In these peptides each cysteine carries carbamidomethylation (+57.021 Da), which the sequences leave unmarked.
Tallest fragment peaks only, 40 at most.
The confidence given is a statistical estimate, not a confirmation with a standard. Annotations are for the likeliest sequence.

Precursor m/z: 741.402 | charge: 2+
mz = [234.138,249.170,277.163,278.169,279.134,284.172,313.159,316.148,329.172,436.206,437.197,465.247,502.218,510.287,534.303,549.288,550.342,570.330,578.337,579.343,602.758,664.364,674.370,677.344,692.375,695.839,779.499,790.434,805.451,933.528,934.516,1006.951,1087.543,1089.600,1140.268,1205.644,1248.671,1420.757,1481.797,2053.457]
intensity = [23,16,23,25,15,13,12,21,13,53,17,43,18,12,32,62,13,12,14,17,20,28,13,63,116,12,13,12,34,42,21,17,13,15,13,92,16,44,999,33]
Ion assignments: {"y4": 436.206, "y5": 549.288, "y6": 677.344, "y7": 790.434, "y11": 1205.644, "b2": 277.163, "b4": 465.247, "b5": 578.337, "b6": 692.375, "b7": 805.451, "b8": 933.528, "b11": 1248.671, "b6-18": 674.370, "a2": 249.170, "precursor": 1481.797}
Sequences that fit:
  [Delta:H(2)C(2)]-HISTLNIQLSDSK	probable
Mods: an acetaldehyde adduct on the N-terminus
Calculated monoisotopic mass: 1480.7886 Da
Backbone bonds with an ion: 8 of 12
Species: Homo sapiens
Order not fixed by the main ion series: H1-I2, S3-T4, S10-D11, S12-K13

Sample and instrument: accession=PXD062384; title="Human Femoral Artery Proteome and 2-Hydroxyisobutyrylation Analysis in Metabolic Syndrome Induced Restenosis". Taxonomy: Homo sapiens. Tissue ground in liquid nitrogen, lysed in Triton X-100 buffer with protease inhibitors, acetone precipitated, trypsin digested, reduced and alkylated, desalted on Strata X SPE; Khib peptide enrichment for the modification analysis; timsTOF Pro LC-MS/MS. Peptides were generated by digestion with trypsin. Acquired on timsTOF Pro. Fragments with a clear isotope pattern were recalculated as singly charged ions.